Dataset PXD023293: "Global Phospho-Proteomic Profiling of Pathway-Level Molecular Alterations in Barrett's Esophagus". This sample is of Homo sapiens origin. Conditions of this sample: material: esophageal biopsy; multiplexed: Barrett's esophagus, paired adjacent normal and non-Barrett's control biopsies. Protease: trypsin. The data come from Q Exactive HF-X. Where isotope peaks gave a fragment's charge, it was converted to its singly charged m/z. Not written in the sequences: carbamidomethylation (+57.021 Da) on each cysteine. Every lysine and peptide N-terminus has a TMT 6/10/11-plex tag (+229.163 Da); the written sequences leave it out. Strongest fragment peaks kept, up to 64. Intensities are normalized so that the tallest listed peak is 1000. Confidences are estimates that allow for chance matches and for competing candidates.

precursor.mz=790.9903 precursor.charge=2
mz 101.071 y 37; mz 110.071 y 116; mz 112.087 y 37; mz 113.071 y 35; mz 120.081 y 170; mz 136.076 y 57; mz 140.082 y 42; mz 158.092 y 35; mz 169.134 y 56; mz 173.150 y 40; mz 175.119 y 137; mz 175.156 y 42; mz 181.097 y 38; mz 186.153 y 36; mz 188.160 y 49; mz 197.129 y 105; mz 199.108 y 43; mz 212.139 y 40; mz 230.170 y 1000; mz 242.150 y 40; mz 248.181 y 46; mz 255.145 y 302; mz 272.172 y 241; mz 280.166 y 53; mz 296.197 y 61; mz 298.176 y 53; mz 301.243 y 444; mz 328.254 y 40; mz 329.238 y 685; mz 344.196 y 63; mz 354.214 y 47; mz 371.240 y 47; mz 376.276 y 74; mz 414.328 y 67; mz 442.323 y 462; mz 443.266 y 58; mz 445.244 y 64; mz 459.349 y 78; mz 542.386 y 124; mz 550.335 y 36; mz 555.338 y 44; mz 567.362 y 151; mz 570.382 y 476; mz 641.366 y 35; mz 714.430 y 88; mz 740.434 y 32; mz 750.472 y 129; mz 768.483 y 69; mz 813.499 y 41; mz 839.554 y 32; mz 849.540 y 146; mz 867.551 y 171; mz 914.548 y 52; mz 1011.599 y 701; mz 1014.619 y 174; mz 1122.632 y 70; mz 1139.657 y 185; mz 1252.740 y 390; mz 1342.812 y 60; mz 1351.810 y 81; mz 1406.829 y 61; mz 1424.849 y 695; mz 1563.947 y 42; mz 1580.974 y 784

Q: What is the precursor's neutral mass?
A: Subtract 1.00728 from the m/z and multiply the result by 2: 1579.966 Da.

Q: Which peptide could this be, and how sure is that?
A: VLQPTVFPVVPR (very strong)

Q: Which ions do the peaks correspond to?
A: 101.071 imm(Q), 112.087 imm(R-17), 120.081 imm(F), 158.092 y1-17, 169.134 int. PV-28, 175.119 y1, 181.097 int. PT-18, 197.129 int. PV, 199.108 int. PT, 230.170 cleaved tag, 242.150 int. LQ, 255.145 y2-17, 272.172 y2, 280.166 int. PTV-18, 296.197 int. PVV, 298.176 int. PTV, 301.243 a1, 329.238 b1, 344.196 int. VFP, 354.214 y3-17, 371.240 y3, 414.328 a2, 442.323 b2, 443.266 int. VFPV, 445.244 int. PTVF, 542.386 a3, 550.335 y5-17, 567.362 y5, 570.382 b3, 641.366 int. PTVFPV, 714.430 y6, 750.472 b5-18, 768.483 b5, 813.499 y7, 839.554 a6, 849.540 b6-18, 867.551 b6, 914.548 y8, 1011.599 y9, 1014.619 b7, 1122.632 y10-17, 1139.657 y10, 1252.740 y11, 1580.974 precursor

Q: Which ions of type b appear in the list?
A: b1, b2, b3, b5, b6 and b7.

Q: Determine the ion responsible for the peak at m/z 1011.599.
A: The peak at m/z 1011.599 is assigned to y9, which represents the last 9 residues (PTVFPVVPR), charge 1+.